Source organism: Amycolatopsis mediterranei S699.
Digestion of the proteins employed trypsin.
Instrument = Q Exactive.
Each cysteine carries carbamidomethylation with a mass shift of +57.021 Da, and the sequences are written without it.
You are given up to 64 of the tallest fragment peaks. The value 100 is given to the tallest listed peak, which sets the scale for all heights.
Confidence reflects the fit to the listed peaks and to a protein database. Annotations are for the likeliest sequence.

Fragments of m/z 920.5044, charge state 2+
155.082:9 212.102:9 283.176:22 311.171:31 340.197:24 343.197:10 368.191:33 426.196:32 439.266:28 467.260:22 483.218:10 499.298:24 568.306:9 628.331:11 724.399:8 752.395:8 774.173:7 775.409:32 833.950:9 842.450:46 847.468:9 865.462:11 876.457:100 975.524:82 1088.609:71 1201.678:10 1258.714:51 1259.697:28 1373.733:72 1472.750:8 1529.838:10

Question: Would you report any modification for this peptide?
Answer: Negative.

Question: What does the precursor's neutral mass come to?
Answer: 1838.994 Da, calculated as (m/z − 1.00728) × 2.

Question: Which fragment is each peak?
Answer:
  343.197 y3 +PVQ
  499.298 y4 +R
  775.409 y6 +FE
  876.457 y7 +T
  975.524 y8 +V
  1088.609 y9 +L
  1201.678 y10 +L
  1258.714 y11 +G
  1373.733 y12 +D
  1529.838 y14 +GV
  842.450 y16^2+ +PG
  311.171 b4
  368.191 b5 +G
  467.260 b6 +V
  752.395 b9 +DGL
  847.468 b17^2+
  833.950 y16-NH3^2+
  283.176 a4
  340.197 a5
  439.266 a6
  724.399 a9
  155.082 internal-GP
  212.102 internal-GPG
  426.196 internal-PGGVD
  483.218 internal-PGGVDG

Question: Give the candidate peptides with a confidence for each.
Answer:
#1 VGPGGVDGLLVTFERPVQ 99%

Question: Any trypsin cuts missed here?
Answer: No.